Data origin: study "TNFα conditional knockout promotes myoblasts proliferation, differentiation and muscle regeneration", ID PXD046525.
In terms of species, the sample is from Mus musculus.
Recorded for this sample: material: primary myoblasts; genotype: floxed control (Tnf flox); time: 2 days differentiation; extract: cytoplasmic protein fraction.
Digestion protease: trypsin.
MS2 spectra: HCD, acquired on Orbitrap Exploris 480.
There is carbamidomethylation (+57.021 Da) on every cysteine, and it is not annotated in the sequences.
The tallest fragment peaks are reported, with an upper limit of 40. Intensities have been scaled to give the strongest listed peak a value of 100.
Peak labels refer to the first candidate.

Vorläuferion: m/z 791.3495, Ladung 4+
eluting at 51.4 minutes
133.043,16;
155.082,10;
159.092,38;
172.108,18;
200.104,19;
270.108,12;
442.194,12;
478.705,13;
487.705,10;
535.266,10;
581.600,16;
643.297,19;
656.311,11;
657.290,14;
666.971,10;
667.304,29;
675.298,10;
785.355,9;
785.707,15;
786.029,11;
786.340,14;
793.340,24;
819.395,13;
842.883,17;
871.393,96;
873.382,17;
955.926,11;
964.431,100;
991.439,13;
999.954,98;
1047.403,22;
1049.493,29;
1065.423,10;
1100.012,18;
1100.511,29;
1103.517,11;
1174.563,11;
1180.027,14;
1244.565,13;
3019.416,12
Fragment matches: {"y4": 535.266, "y6": 819.395, "y8": 1103.517, "y9": 1174.563, "y10²⁺": 656.311, "y12²⁺": 793.340, "y13²⁺": 842.883, "y14²⁺": 871.393, "y15²⁺": 964.431, "y15³⁺": 643.297, "y16²⁺": 999.954, "y16³⁺": 666.971, "y17²⁺": 1049.493, "y18²⁺": 1100.012, "y19²⁺": 1180.027, "y20²⁺": 1244.565, "b2": 200.104, "b7": 675.298, "b10": 1065.423, "y15-NH3²⁺": 955.926, "y16-NH3²⁺": 991.439, "b3-NH3": 270.108, "b5-NH3": 442.194, "b7-H2O": 657.290, "b8-H2O": 786.340, "b10-H2O": 1047.403, "a2": 172.108, "immonium C(cam)": 133.043, "immonium W": 159.092, "y18²⁺+i": 1100.511}
Candidate peptides:
1) QASATSEECTVAWGVCNHAFHFHCISR - 99%
Theoretical neutral mass: 3161.3654 Da
Precursor error: +1.1 ppm
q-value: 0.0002
Source protein: E3 ubiquitin-protein ligase RBX1 (Rbx1, P62878)
Location: 60-86
Organism: Mus musculus
Termini: one end was not made by the enzyme